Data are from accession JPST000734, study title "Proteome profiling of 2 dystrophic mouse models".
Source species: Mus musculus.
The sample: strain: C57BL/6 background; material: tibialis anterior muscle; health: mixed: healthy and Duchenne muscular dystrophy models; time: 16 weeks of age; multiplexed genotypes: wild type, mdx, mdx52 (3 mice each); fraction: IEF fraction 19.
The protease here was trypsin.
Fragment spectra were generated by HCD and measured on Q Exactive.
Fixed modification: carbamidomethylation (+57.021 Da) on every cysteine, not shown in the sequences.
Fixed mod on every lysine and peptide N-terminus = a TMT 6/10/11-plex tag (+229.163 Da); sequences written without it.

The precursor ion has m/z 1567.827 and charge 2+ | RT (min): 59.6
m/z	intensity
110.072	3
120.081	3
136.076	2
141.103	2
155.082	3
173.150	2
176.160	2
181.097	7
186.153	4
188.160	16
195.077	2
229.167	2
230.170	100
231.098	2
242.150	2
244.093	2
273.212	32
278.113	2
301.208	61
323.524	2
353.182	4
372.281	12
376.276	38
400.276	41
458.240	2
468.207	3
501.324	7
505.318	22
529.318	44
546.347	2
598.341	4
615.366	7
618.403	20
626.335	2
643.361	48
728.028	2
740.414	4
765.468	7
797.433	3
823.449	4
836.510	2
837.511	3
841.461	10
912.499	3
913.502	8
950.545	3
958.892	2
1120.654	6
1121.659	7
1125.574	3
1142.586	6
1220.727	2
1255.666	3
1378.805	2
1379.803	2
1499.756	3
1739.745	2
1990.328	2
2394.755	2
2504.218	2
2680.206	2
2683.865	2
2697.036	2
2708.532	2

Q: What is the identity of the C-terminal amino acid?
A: Lysine, K.

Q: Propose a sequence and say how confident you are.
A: AVENPTATEIQDVCSAVGLNAFLEK [near certain, 99%]

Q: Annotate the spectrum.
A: 120.081 F immonium, 230.170 intact tag, 231.098 int(TE), 242.150 int(IQ), 244.093 int(EN), 273.212 a1, 301.208 b1, 372.281 a2, 376.276 y1, 400.276 b2, 501.324 a3, 505.318 y2, 529.318 b3, 615.366 a4, 618.403 y3, 626.335 b4-NH3, 643.361 b4, 740.414 b5, 765.468 y4, 823.449 b6-H2O, 836.510 y5, 841.461 b6, 912.499 b7, 950.545 y6, 1120.654 y8, 1121.659 y8 isotope, 1142.586 b9, 1255.666 b10

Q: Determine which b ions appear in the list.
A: b1, b2, b3, b4, b5, b6, b7, b9 and b10.

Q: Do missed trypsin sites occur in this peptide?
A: No, none.

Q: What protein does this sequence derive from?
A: Signal recognition particle 19 kDa protein (Srp19, Q9D7A6), residues 40 to 64; the same sequence is also encoded elsewhere (other genes: 1).